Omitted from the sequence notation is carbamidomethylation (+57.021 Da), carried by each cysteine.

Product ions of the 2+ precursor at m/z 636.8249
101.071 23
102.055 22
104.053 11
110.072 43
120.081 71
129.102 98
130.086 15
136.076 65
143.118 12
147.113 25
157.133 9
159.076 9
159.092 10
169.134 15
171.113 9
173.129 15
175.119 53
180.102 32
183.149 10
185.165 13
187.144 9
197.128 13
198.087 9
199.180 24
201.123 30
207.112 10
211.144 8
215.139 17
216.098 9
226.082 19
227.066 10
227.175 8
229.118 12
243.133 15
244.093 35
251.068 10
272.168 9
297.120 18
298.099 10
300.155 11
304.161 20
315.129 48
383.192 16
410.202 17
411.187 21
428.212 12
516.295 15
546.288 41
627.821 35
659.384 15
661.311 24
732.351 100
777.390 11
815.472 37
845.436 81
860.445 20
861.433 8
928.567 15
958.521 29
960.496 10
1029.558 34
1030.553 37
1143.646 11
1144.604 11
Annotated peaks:
ion	m/z
y1	175.119
y2	304.161
y4	546.288
y5	661.311
y6	732.351
y7	845.436
y8	958.521
y9	1029.558
b2	244.093
b3	315.129
b4	428.212
b2-H2O	226.082
b2-NH3	227.066
b3-H2O	297.120
b3-NH3	298.099
b4-H2O	410.202
b4-NH3	411.187
a1	101.071
a2	216.098
precursor-H2O^2	627.821
LI-CO internal	199.180
DL-CO internal	201.123
LE-CO internal	215.139
LI internal	227.175
DL internal	229.118
LE internal	243.133
DAL internal	300.155
imm(E)	102.055
y9+i	1030.553
Putative IDs:
  QDALIADLEER, very high, 99%
Monoisotopic mass: 1271.6357 Da
Explained intensity: 54%
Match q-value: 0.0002
Order not fixed by the main ion series: Q1-D2, L8-E9

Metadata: The origin of the sample is Pocillopora acuta. Proteolytic enzyme: trypsin. Instrument = Q Exactive HF; fragmentation = HCD.